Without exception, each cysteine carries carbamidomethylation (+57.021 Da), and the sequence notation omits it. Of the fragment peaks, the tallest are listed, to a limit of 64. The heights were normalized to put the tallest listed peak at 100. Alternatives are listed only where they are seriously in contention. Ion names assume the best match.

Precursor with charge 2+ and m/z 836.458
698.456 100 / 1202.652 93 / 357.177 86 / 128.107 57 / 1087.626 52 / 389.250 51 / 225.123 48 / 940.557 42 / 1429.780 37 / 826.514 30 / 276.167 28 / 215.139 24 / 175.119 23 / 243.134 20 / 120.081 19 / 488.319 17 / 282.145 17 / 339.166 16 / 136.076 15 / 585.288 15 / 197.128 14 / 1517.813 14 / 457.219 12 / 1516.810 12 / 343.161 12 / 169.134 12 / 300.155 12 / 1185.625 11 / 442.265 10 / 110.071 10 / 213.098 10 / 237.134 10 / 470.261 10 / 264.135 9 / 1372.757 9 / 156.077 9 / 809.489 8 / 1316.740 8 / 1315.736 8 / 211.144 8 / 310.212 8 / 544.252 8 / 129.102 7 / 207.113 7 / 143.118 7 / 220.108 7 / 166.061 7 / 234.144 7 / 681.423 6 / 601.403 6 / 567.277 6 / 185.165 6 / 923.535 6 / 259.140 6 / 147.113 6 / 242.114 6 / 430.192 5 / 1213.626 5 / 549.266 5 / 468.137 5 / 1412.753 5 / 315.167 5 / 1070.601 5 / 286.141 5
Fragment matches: 120.08 [imm(F)] | 128.11 [a1] | 175.12 [y1] | 211.14 [internal PL] | 215.14 [a2] | 225.12 [b2-H2O] | 243.13 [b2] | 259.14 [y2-NH3] | 276.17 [y2] | 282.15 [b3-H2O] | 286.14 [internal GID] | 300.16 [b3] | 310.21 [internal PLV] | 315.17 [internal SGGI] | 339.17 [b4-H2O] | 343.16 [internal GGID] | 357.18 [b4] | 389.25 [y3] | 442.27 [a5] | 470.26 [b5] | 488.32 [y4] | 567.28 [b6-H2O] | 585.29 [b6] | 601.40 [y5] | 681.42 [y6-NH3] | 698.46 [y6] | 809.49 [y7-NH3] | 826.51 [y7] | 923.54 [y8-NH3] | 940.56 [y8] | 1070.60 [y9-NH3] | 1087.63 [y9] | 1185.63 [y10-NH3] | 1202.65 [y10] | 1315.74 [y11] | 1316.74 [y11 M+1] | 1372.76 [y12] | 1412.75 [y13-NH3] | 1429.78 [y13] | 1516.81 [y14] | 1517.81 [y14 M+1]
What it could be:
* [Acetyl]-LSGGIDFNQPLVITR	confident
Modifications: acetylation on the N-terminus | Chemical formula: C75H122N20O23 | Calculated mass: 1670.8992 Da | Intensity explained: 83% | Backbone bonds with an ion: 14 of 14 | Source protein: PDZ and LIM domain protein 3 (PDLIM3, Q53GG5) | Position in protein: 17-31 | Taxon: Homo sapiens | Precursor neutral mass: 1670.901 Da

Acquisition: Species of origin: Homo sapiens. Conditions of this sample: clinical group: histologically normal; time: adult; material: urinary bladder; extract: SDS-PAGE gel protein fractionation; method: gel fractionation, LTQ Orbitrap Elite; fraction: 16. The peptides come from proteins digested with trypsin. Ion dissociation was performed by HCD.